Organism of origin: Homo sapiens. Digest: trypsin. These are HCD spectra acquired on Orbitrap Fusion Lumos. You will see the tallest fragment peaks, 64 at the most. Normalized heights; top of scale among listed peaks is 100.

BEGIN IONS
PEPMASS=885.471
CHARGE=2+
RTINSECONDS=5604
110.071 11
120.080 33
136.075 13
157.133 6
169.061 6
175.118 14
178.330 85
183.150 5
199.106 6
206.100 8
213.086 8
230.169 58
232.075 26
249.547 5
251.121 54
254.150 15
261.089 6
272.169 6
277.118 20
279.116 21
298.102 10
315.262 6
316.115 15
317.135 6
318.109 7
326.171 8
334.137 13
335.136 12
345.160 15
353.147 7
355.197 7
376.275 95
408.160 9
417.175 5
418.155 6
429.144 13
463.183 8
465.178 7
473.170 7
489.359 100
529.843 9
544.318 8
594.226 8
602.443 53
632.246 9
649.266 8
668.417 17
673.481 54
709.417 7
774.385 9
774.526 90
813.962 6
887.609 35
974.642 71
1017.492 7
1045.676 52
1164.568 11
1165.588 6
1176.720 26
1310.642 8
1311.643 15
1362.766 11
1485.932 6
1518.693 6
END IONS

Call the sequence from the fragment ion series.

Neutral mass 1768.927 Da (precursor m/z 885.471, 2+).

y series (read from the C-terminus; start 19.018, water plus a proton):
y1 376.275: +357.257 = K(+229.16)
y2 489.359: +113.084 = L/I
y3 602.443: +113.084 = L/I
y4 673.481: +71.038 = A
y5 774.526: +101.045 = T
y6 887.609: +113.083 = L/I
y7 974.642: +87.033 = S
y8 1045.676: +71.034 = A
y9 1176.720: +131.044 = M
End of the y ladder to MH+: 593.21 = a gap (residues unknown)

For the b series, read from the N-terminus and start from a proton (1.007):
b2 279.116: +278.109 = a gap that fits D + Y, or F + M (order open)
b3 408.160: +129.044 = E
b4 465.178: +57.018 = G
b5 594.226: +129.048 = E

Combined: (278.109 Da)EGEMASLTALLK[TMT6plex]. These steps give only the mass of each gap. Each L may be isoleucine.

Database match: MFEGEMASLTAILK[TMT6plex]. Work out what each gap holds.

MF weighs 278.109, for the gap of 278.109.
Peptide mass: 1768.931 Da (calculated).

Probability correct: 0.99
Explained peaks:
376.275,y(1)+
489.359,y(2)+
602.443,y(3)+
673.481,y(4)+
774.526,y(5)+
887.609,y(6)+
974.642,y(7)+
1045.676,y(8)+
1176.720,y(9)+
279.116,b(2)+
408.160,b(3)+
465.178,b(4)+
594.226,b(5)+
251.121,a(2)+
261.089,int(EM)
277.118,int(FE)
298.102,int(EGE-H2O)
316.115,int(EGE)
318.109,int(GEM)
334.137,int(FEG)
463.183,int(FEGE)
120.080,imm F
230.169,tag ion